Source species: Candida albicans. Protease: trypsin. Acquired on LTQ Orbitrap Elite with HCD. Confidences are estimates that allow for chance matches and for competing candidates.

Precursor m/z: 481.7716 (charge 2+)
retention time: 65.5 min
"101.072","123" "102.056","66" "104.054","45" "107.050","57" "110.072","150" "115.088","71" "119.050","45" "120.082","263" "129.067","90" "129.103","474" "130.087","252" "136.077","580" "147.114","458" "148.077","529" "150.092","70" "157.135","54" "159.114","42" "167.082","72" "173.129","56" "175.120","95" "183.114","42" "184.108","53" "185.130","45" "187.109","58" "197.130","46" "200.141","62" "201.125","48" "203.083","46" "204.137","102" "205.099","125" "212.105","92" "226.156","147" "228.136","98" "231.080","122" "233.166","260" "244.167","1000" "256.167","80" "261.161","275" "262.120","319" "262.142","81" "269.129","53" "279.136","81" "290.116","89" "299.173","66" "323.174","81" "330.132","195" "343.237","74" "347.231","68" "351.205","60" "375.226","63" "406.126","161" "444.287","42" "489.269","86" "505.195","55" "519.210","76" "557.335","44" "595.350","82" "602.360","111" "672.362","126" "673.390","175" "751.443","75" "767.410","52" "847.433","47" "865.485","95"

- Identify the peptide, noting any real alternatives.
  PNGVTFTVK
Assignment confidence: almost certain

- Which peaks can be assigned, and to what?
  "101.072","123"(?) "102.056","66"(?) "104.054","45"(?) "107.050","57"(?) "110.072","150"(?) "115.088","71"(?) "119.050","45"(?) "120.082","263"(imm F) "129.067","90"(?) "129.103","474"(y1-H2O) "130.087","252"(y1-NH3) "136.077","580"(?) "147.114","458"(y1) "148.077","529"(?) "150.092","70"(?) "157.135","54"(?) "159.114","42"(?) "167.082","72"(?) "173.129","56"(?) "175.120","95"(?) "183.114","42"(?) "184.108","53"(a2) "185.130","45"(?) "187.109","58"(?) "197.130","46"(?) "200.141","62"(?) "201.125","48"(?) "203.083","46"(?) "204.137","102"(?) "205.099","125"(?) "212.105","92"(b2) "226.156","147"(?) "228.136","98"(?) "231.080","122"(?) "233.166","260"(?) "244.167","1000"(?) "256.167","80"(?) "261.161","275"(?) "262.120","319"(?) "262.142","81"(?) "269.129","53"(b3) "279.136","81"(?) "290.116","89"(?) "299.173","66"(?) "323.174","81"(?) "330.132","195"(?) "343.237","74"(?) "347.231","68"(y3) "351.205","60"(?) "375.226","63"(?) "406.126","161"(?) "444.287","42"(?) "489.269","86"(?) "505.195","55"(?) "519.210","76"(?) "557.335","44"(?) "595.350","82"(y5) "602.360","111"(?) "672.362","126"(?) "673.390","175"(?) "751.443","75"(y7) "767.410","52"(?) "847.433","47"(?) "865.485","95"(y8)

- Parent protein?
  Mitochondrial outer membrane protein porin (POR1, P83781), residues 36 to 44.